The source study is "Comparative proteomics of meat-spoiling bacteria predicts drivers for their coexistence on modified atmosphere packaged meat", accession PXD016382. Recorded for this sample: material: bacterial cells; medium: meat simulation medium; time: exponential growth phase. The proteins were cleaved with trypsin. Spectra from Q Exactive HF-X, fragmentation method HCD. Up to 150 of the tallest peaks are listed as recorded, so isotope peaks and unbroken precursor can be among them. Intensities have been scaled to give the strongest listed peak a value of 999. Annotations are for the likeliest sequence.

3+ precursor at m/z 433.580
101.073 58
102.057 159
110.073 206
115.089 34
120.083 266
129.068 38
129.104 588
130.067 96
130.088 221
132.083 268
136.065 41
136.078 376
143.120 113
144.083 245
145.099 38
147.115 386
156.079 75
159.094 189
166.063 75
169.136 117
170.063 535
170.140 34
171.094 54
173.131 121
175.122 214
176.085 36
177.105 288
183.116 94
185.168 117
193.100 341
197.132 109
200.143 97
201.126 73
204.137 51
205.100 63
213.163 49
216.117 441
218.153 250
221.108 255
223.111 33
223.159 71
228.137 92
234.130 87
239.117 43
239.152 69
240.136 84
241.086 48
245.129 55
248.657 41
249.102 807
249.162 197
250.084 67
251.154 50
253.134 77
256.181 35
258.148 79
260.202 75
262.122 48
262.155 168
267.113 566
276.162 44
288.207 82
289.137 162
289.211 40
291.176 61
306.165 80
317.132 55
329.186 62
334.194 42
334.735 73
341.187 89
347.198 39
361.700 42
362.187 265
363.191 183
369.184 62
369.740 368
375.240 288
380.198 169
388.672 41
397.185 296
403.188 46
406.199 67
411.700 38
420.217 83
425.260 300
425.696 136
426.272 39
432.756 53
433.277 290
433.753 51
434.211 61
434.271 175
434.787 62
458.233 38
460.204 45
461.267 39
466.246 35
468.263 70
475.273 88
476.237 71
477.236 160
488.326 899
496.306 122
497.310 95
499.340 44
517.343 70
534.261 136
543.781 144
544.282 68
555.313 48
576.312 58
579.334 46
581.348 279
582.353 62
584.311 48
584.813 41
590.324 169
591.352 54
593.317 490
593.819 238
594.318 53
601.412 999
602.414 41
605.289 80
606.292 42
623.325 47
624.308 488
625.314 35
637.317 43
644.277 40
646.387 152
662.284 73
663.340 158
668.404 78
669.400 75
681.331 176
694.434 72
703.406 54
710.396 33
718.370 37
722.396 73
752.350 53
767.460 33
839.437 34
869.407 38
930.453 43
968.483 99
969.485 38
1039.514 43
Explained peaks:
102.057 imm(E)
129.104 y1-H2O+
130.088 y1-NH3+
147.115 y1+
185.168 a2+
200.143 y2-H2O+
201.126 y2-NH3+
213.163 b2+
218.153 y2+
291.176 b5++
329.186 y3-H2O+
347.198 y3+
458.233 y4-H2O+
476.237 y4+
543.781 y9++
544.282 y9++ iso1
581.348 b5+
582.353 b5+ iso1
584.311 y10-H2O++
584.813 y10-H2O++ iso1
593.317 y10++
593.819 y10++ iso1
594.318 y10++ iso2
605.289 y5+
606.292 y5+ iso1
694.434 b6+
718.370 y6+
930.453 y8+
Likeliest peptide: IVRPDIEEEAK, probability 85%
Modifications: none
Chemical formula: C56H95N15O20
Matched intensity: 19%
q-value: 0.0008
Protein match: Small ribosomal subunit protein bS6 (rpsF, A0A1D2L7S2)
Protein's organism: Brochothrix thermosphacta
Order taken from the database: P4-D5